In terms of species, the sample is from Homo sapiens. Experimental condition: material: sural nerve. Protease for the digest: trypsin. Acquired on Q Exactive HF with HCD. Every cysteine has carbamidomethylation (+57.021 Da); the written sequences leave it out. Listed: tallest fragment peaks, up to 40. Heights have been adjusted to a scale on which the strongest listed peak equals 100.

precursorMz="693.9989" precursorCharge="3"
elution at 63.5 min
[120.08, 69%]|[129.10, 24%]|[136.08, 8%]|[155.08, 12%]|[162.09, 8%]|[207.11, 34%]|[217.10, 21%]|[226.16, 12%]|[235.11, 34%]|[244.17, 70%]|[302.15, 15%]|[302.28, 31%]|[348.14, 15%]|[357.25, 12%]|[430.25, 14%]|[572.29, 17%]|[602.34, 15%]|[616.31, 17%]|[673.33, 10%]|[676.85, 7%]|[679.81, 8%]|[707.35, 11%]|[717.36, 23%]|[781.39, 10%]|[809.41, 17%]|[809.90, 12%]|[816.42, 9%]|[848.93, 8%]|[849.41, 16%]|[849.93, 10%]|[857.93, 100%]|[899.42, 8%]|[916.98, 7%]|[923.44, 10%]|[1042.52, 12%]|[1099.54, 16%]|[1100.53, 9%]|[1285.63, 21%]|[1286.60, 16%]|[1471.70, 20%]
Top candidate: FSMPGFKGEGPEVDMNLPK - 99%
Modified residues: none
Molecular formula: C93H142N22O28S2
Calculated mass: 2078.9805 Da
Mass error: -2.7 ppm
Bonds covered: 12 of 18
Organism: Homo sapiens
Neutral mass: 2078.975 Da
Residues the ladder does not order: F1-S2, G5-F6, G8-E9, P11-E12, M15-N16, P18-K19
Fragment ions: 120.08 immonium F; 129.10 y1-H2O; 155.08 int PG; 207.11 a2; 217.10 b2-H2O; 226.16 y2-H2O; 235.11 b2; 244.17 y2; 302.15 int PGF; 348.14 b3-H2O; 357.25 y3; 430.25 int PGFK; 572.29 y16+++; 602.34 y5; 616.31 int PGFKGE; 707.35 y13++; 717.36 y6; 809.41 y15++; 816.42 y7; 848.93 y16-H2O++; 849.41 y16-NH3++; 857.93 y16++; 923.44 y17++; 1042.52 y9; 1099.54 y10; 1285.63 y12